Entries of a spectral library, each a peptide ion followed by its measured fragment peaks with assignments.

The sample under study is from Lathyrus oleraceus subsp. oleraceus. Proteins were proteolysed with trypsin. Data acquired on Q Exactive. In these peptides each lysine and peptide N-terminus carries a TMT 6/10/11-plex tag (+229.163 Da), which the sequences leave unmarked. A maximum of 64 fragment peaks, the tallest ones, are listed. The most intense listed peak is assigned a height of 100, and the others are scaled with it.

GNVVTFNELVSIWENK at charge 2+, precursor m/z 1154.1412
```text
110.07,7
120.08,13 imm. F
136.08,6
159.09,5 imm. W
173.15,4
186.09,2
186.15,8
187.07,3
188.16,5
230.17,83 whole tag
244.09,3 internal NE
249.12,4 internal TF
253.25,100
255.25,90
257.26,59
259.27,36
262.12,3 internal FN
287.19,10 b1
301.21,4
313.24,2
330.23,3
343.25,5
357.18,4 internal NEL
372.24,4
373.24,15 a2
376.28,24 y1
389.27,3
391.16,2 internal FNE
401.23,44 b2
402.22,3
451.16,3
472.31,45 a3
490.32,20 y2
492.21,3 internal TFNE
500.30,50 b3
529.31,3
571.38,10 a4
599.37,41 b4
619.36,17 y3
656.39,4
659.36,2
661.37,4
682.41,5 b5-18
699.39,4
700.42,19 b5
805.44,27 y4
813.43,5
819.49,4 a6
831.48,4
847.49,7 b6
864.63,3
918.52,8 y5
961.53,8 b7
962.52,5
998.55,3
1005.56,6 y6
1059.59,4
1062.58,6 a8
1090.58,26 b8
1104.62,4 y7
1203.66,6 b9
1303.73,5
1655.13,4
2018.24,4
```
Chance of being right: 99%

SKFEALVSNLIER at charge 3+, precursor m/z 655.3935
```text
110.07,7
112.09,3 imm. R-17
116.07,5
120.08,7 imm. F
136.08,4
158.09,4 y1-17
173.15,4
175.12,30 y1
186.15,3
188.16,3
202.08,6 internal SN
215.14,3
230.17,35 whole tag
248.18,5
253.25,100
255.25,73
257.26,41
259.27,25
269.12,4
287.13,2 y2-17
289.21,3 a1
311.24,2
315.17,5 internal SNL
317.20,4 b1
323.74,6
337.73,3 b2(2+)
376.28,6
400.22,3 y3-17
411.27,3 b3(2+)
417.25,2 y3
520.34,3
644.37,3 y5
731.40,13 y6
793.53,10 a3
796.45,4
830.47,14 y7
866.49,3
896.52,2
922.58,22 a4
943.56,7 y8
950.57,45 b4
979.57,4
993.62,12 a5
1014.59,15 y9
1021.61,48 b5
1106.70,15 a6
1134.69,56 b6
1143.64,5 y10
1233.76,21 b7
1290.70,6 y11
1302.78,20 b8-18
1320.80,22 b8
1406.84,4 a9
1416.83,16 b9-18
1434.83,26 b9
1547.92,7 b10
1649.91,6
1653.93,22
1655.93,5
1734.99,7
1806.02,6
1807.03,10
1809.04,35
1964.16,28 parent
```
Chance of being right: 99%